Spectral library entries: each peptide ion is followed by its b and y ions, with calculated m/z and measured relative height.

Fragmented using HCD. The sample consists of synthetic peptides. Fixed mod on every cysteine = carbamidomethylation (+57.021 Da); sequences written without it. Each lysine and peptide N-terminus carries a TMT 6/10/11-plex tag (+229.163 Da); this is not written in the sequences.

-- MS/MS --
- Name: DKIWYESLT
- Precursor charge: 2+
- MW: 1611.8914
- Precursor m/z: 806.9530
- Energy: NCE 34
m/z|相対強度|帰属
120.07|20|y1
233.15|40|y2
345.20|160|b1
501.31|510|b4²⁺
582.84|430|b5²⁺
647.37|990|b6²⁺
690.88|1000|b7²⁺
702.46|70|b2
747.42|220|b8²⁺
815.54|80|b3
1001.62|50|b4
1164.68|30|b5
1268.71|20|y8
1293.72|40|b6
1380.76|20|b7

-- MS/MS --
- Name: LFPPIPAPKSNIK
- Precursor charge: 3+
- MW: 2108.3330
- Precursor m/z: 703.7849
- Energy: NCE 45
m/z|相対強度|帰属
343.25|1000|b1
376.28|230|y1
490.32|960|b2
524.35|20|y5²⁺
572.88|350|y6²⁺
587.38|100|b3
603.40|70|y3
608.39|70|y7²⁺
656.92|280|y8²⁺
684.43|10|b4
690.43|170|y4
713.46|20|y9²⁺
761.99|20|y10²⁺
797.51|80|b5
810.52|40|y11²⁺
1047.69|30|y5
1144.75|200|y6
1215.78|50|y7
1312.84|130|y8
1425.92|10|y9
1522.97|10|y10

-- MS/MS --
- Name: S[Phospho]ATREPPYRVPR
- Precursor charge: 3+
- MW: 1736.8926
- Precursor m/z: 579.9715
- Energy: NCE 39
m/z|相対強度|帰属
175.12|120|y1
272.17|120|y2
363.18|50|b4²⁺
371.24|60|y3
394.23|40|y6²⁺
397.17|20|b1
427.70|20|b5²⁺
442.76|1000|y7²⁺
507.28|30|y8²⁺
635.85|80|y10²⁺
671.37|50|y11²⁺
690.40|10|y5
787.46|30|y6
884.51|140|y7
1013.55|20|y8

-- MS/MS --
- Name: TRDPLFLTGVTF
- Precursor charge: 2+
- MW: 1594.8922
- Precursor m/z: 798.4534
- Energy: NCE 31
m/z|相対強度|帰属
166.09|60|y1
267.13|300|y2
480.28|120|b6²⁺
487.32|20|b2
524.27|20|y5
536.82|180|b7²⁺
587.35|210|b8²⁺
602.35|260|b3
615.86|1000|b9²⁺
637.36|20|y6
665.39|760|b10²⁺
715.91|410|b11²⁺
812.48|50|b5
959.55|90|b6
994.56|30|y9
1072.64|90|b7
1173.68|50|b8
1230.70|160|b9
1329.77|120|b10

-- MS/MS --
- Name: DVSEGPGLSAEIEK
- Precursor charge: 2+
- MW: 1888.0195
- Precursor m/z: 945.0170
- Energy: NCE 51
m/z|相対強度|帰属
345.20|1000|b1
376.28|100|y1
444.27|200|b2
505.32|40|y2
531.30|160|b3
618.40|20|y3
660.34|100|b4
717.36|100|b5
814.41|20|b6
871.44|40|b7

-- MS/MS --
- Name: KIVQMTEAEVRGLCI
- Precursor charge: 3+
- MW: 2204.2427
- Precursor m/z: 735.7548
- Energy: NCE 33
m/z|相対強度|帰属
292.13|167|y2
350.76|333|b2²⁺
400.29|833|b3²⁺
464.32|1000|b4²⁺
529.84|500|b5²⁺
580.37|333|b6²⁺
644.89|500|b7²⁺
680.41|333|b8²⁺
717.41|500|y6
744.93|667|b9²⁺
846.45|167|y7
917.49|333|y8
1046.53|167|y9
1147.58|333|y10
1278.62|167|y11

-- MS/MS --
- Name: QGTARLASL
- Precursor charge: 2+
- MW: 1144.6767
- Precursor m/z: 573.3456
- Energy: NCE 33
m/z|相対強度|帰属
132.10|167|y1
219.13|833|y2
290.17|125|y3
358.23|792|b1
372.22|1000|b5²⁺
415.25|125|b2
428.76|167|b6²⁺
464.28|542|b7²⁺
507.80|750|b8²⁺
516.30|417|b3
587.34|208|b4
630.39|83|y6
731.44|83|y7
788.46|542|y8